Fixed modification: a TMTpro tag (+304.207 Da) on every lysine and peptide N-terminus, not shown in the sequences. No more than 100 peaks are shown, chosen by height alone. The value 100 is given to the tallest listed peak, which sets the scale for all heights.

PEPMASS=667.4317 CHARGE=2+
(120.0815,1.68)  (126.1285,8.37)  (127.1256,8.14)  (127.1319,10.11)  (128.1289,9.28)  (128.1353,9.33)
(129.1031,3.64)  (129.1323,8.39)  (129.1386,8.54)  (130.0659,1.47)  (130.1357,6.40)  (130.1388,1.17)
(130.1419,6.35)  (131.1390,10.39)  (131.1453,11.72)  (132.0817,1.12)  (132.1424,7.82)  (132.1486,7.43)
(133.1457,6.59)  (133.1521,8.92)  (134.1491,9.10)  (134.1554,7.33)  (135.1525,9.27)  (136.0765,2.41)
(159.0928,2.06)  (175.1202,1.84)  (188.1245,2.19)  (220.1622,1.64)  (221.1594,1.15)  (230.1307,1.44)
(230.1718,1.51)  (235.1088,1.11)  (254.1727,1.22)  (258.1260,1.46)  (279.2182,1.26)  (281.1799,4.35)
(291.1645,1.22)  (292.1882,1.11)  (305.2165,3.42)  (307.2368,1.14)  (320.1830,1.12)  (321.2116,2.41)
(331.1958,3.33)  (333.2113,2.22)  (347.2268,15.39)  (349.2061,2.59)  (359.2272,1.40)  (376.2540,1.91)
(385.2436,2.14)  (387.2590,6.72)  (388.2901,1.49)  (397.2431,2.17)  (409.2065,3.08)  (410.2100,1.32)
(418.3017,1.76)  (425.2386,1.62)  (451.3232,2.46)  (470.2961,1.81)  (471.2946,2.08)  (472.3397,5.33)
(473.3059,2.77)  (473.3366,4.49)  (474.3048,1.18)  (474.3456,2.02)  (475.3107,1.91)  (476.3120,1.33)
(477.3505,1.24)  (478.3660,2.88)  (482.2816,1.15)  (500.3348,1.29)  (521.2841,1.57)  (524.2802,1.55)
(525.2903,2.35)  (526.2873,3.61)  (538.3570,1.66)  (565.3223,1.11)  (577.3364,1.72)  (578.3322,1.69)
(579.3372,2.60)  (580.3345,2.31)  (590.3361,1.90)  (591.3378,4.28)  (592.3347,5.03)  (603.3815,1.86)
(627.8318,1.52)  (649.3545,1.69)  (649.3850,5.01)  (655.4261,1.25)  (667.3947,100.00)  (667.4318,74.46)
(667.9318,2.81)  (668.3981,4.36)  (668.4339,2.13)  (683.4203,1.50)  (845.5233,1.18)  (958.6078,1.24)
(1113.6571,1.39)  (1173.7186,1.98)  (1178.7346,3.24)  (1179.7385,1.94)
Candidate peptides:
1. ALGHLSK	90%
Intensity explained: 49%; Source protein: Elongator complex protein 1 (Elp1, Q7TT37); Protein positions: 947-953; Species: Mus musculus
Matched peaks: [(126.1285, "tag reporter"), (127.1256, "tag reporter"), (127.1319, "tag reporter"), (128.1289, "tag reporter"), (128.1353, "tag reporter"), (129.1323, "tag reporter"), (129.1386, "tag reporter"), (130.1357, "tag reporter"), (130.1388, "tag reporter"), (130.1419, "tag reporter"), (131.1390, "tag reporter"), (131.1453, "tag reporter"), (132.1424, "tag reporter"), (132.1486, "tag reporter"), (133.1457, "tag reporter"), (133.1521, "tag reporter"), (134.1491, "tag reporter"), (134.1554, "tag reporter"), (135.1525, "tag reporter"), (305.2165, "tag ion"), (333.2113, "b4-H2O++"), (376.2540, "b1"), (451.3232, "y1"), (471.2946, "y6-NH3++"), (538.3570, "y2"), (655.4261, "a4"), (667.4318, "precursor++"), (667.9318, "precursor++ iso1"), (668.4339, "precursor++ iso2"), (683.4203, "b4"), (845.5233, "y5"), (958.6078, "y6")]

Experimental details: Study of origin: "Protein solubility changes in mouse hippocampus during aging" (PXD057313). Source organism: Mus musculus. The study examines how protein solubility changes in the mouse hippocampus during aging, profiling soluble and insoluble protein fractions. Samples from different ages and fractions were labelled with 18-plex TMT, pooled, and fractionated by basic pH reverse phase chromatography, so each run holds all conditions. The sample: run type: fraction series; material: hippocampus; fraction: 15. Peptides were generated by digestion with trypsin. MS instrument: Orbitrap Exploris 480 | fragmentation: HCD.